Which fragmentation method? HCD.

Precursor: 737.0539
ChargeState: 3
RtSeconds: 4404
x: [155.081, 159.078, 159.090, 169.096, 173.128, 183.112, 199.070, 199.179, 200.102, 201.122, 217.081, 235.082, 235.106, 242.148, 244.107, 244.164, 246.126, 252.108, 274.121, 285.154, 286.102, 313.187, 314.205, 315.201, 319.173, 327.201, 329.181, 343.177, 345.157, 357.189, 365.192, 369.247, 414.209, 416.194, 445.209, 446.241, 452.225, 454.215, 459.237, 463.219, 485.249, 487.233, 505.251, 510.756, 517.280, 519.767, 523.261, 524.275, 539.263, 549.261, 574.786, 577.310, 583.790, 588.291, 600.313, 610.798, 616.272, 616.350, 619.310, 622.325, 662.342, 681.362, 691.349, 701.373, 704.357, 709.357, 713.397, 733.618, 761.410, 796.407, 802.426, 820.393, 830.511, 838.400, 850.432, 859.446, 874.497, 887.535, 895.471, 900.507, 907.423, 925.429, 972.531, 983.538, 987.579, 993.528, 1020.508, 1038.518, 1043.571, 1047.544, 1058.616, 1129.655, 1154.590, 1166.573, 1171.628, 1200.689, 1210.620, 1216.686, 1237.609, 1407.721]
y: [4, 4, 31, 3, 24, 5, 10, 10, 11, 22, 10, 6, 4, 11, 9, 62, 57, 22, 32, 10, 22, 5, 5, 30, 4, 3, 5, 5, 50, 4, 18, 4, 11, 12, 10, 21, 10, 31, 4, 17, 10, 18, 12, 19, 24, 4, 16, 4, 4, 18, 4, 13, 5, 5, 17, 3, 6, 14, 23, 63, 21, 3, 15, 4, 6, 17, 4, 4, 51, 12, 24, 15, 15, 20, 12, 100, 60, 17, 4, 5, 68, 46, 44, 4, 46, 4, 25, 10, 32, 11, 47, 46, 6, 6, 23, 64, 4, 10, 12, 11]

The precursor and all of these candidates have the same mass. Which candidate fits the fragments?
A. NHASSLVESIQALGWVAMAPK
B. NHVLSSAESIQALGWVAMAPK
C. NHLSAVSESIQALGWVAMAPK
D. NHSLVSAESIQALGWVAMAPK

C
How many b and y ions match? 24 for A, 23 for B, 27 for C and 24 for D.

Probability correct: 99%
Peak identities: 244.164 is y2, 315.201 is y3, 446.241 is y4, 517.280 is y5, 616.350 is y6, 802.426 is y7, 859.446 is y8, 972.531 is y9, 1043.571 is y10, 1171.628 is y11, 252.108 is b2, 365.192 is b3, 452.225 is b4, 523.261 is b5, 622.325 is b6, 709.357 is b7, 838.400 is b8, 925.429 is b9, 463.219 is b9²⁺, 1038.518 is b10, 519.767 is b10²⁺, 1166.573 is b11, 583.790 is b11²⁺, 1237.609 is b12, 619.310 is b12²⁺, 1407.721 is b14, 704.357 is b14²⁺, 1154.590 is y11-NH3, 235.082 is b2-NH3, 505.251 is b5-H2O, 691.349 is b7-H2O, 820.393 is b8-H2O, 907.423 is b9-H2O, 454.215 is b9-H2O²⁺, 1020.508 is b10-H2O, 510.756 is b10-H2O²⁺, 574.786 is b11-H2O²⁺, 610.798 is b12-NH3²⁺, 681.362 is a7, 169.096 is internal AP, 173.128 is internal LS-CO, 183.112 is internal LS-H2O, 199.070 is internal SE-H2O, 200.102 is internal QA, 201.122 is internal LS, 217.081 is internal SE, 242.148 is internal IQ, 244.107 is internal GW, 274.121 is internal AMA, 313.187 is internal IQA, 329.181 is internal SIQ, 343.177 is internal GWV, 357.189 is internal LGW, 414.209 is internal GWVA, 159.090 is immonium W